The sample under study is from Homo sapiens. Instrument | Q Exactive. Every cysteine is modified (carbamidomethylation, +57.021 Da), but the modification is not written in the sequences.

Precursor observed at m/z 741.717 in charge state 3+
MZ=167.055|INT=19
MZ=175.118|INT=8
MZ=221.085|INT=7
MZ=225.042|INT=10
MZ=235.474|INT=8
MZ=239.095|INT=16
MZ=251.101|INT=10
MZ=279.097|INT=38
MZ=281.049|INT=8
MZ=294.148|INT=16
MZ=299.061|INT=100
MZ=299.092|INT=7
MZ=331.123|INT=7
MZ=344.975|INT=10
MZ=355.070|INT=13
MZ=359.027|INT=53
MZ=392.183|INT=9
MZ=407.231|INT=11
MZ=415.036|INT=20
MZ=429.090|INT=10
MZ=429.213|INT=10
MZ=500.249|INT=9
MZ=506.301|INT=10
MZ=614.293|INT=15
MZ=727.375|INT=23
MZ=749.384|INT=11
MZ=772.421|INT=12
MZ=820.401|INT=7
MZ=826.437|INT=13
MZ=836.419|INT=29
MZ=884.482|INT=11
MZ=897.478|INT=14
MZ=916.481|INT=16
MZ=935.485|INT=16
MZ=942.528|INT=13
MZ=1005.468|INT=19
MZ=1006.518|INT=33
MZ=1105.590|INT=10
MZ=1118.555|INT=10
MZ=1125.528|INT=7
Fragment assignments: a2+ = 251.101; b2+ = 279.097; y2+ = 294.148; internal SQD = 331.123; b3+ = 392.183; y3+ = 407.231; internal PPYA = 429.213; internal PPYAA = 500.249; y4+ = 506.301; internal PPYAAN = 614.293; y6+ = 749.384; y7-CH4SO+ = 772.421; y7+ = 836.419; y17-CH4SO++ = 884.482; y17++ = 916.481; y8+ = 935.485; y9-CH4SO+ = 942.528; b9+ = 1005.468; y9+ = 1006.518; y10+ = 1105.590; b10+ = 1118.555
Proposed sequence: YDLPPYAANIVAVSQDVLM(ox)K
Certainty: firm, 99%
Alternatives: -
Elemental formula: C101H159N23O31S; Calculated monoisotopic mass: 2222.1293 Da; Bond coverage: 11 of 19; Taxon: Homo sapiens; Precursor neutral mass: 2222.129 Da